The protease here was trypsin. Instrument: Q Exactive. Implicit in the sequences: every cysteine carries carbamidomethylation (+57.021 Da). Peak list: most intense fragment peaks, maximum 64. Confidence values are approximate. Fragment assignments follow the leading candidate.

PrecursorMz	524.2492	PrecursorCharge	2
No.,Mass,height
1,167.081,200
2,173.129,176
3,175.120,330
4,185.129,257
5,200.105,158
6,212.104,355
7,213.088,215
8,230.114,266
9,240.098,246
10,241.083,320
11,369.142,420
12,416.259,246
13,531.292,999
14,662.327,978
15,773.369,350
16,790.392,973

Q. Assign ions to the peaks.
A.
  175.120 y1
  416.259 y3
  531.292 y4
  662.327 y5
  790.392 y6
  773.369 y6-NH3
  240.098 b2-H2O
  241.083 b2-NH3
  369.142 b3-NH3
  230.114 a2

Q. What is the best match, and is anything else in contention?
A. QEQMDQIR, firm

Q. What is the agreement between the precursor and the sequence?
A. Compared with the calculated m/z (524.2480), the error amounts to +2.2 ppm.

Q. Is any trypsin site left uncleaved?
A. Missed sites: 0.